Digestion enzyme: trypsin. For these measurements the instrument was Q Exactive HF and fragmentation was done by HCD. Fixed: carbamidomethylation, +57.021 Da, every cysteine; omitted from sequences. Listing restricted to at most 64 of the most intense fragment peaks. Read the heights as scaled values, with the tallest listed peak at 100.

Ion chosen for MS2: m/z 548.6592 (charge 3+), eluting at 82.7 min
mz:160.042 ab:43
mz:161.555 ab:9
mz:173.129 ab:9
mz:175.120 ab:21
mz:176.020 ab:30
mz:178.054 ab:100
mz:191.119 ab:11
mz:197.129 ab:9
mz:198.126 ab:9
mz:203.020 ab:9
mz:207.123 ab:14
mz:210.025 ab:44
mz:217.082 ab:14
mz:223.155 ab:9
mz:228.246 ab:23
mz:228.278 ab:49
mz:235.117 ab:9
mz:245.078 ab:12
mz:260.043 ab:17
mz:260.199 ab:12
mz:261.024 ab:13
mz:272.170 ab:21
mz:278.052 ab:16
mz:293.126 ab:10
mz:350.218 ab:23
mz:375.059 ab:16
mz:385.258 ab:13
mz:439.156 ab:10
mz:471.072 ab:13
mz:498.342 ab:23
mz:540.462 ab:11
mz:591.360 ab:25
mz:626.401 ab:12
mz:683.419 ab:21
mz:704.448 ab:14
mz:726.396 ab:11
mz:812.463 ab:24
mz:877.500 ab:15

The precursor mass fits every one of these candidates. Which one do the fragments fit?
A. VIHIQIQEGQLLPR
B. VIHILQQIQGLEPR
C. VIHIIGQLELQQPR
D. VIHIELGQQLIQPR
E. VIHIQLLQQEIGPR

The answer is A. Count of matched b and y ions: 10 for A, 5 for B, 3 for C, 4 for D and 5 for E.

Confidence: near certain
Interpreted peaks:
- y1, 175.12
- y2, 272.17
- b3, 350.22
- y3, 385.26
- y4, 498.34
- b5, 591.36
- y5, 626.40
- y6, 683.42
- b6, 704.45
- y7, 812.46